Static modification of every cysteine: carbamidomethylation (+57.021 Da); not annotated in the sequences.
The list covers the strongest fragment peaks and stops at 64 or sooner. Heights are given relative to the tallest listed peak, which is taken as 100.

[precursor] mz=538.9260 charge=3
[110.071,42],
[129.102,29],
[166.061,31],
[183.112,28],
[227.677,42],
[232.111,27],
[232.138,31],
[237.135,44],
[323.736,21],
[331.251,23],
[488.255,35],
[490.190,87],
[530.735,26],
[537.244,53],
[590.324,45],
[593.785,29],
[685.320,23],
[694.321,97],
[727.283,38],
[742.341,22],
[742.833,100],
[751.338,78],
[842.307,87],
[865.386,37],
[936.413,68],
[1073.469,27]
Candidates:
1. LNSNLHACDSGASIR (secure)
Precursor error: -1.1 ppm | Cleavages seen: 7 of 14 | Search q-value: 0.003 | Protein match: Transient receptor potential cation channel subfamily M member 2 (TRPM2, O94759) | Protein positions: 1460-1474 | Organism: Homo sapiens | Precursor neutral mass: 1613.756 Da
Interpreted peaks:
mz,ion
110.071,imm. H
537.244,y10++
590.324,y6+
593.785,y11++
685.320,y13-H2O++
694.321,y13++
742.341,y14-H2O++
742.833,y14-NH3++
751.338,y14++
865.386,y8+
936.413,y9+
1073.469,y10+

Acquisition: This one is from Homo sapiens. Sample details: material: colon biopsy tissue; clinical group: severe ulcerative colitis; treatment: none (no infliximab history). Digestion: trypsin. The instrument in this experiment was Orbitrap Exploris 480; ions were fragmented by HCD.